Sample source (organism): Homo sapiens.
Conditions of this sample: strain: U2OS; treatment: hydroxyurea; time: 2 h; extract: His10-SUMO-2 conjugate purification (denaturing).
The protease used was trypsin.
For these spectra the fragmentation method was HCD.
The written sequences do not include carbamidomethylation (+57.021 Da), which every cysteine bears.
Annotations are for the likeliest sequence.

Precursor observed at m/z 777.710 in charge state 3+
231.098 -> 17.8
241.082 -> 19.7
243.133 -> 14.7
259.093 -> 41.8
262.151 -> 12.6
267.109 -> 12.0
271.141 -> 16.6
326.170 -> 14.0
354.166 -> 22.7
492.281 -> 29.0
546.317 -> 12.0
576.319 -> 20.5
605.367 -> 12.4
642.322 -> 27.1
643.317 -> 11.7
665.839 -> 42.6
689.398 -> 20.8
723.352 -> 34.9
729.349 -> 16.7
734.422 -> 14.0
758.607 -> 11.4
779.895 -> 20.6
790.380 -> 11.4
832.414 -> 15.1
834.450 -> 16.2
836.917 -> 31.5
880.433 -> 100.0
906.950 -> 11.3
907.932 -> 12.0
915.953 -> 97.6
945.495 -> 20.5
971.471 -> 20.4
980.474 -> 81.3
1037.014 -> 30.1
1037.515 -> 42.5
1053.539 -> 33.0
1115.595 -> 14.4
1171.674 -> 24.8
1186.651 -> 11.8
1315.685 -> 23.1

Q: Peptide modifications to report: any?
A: Nope.

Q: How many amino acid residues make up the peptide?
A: Residue count: 21.

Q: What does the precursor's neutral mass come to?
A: It is 2330.108 Da, since (m/z − 1.00728) × 3 gives that value.

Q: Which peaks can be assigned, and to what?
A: 546.317 is y(5), 790.380 is y(7), 665.839 is y(12)^2, 723.352 is y(13)^2, 779.895 is y(14)^2, 836.917 is y(15)^2, 880.433 is y(16)^2, 915.953 is y(17)^2, 980.474 is y(18)^2, 1037.014 is y(19)^2, 259.093 is b(2), 906.950 is y(17)-18^2, 241.082 is b(2)-18, 354.166 is b(3)-18, 231.098 is a(2), 243.133 is internal-EI, 1037.515 is y(19)^2 isotope

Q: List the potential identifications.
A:
1. EEIEASNIDNVVLDEDRSGAR | very strong, 99%

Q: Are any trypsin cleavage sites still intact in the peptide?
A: The chain stayed uncut after R17, which makes 1.

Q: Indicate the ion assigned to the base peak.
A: m/z 880.433 is due to y(16)^2, that is, the last 16 residues (SNIDNVVLDEDRSGAR), charge 2+.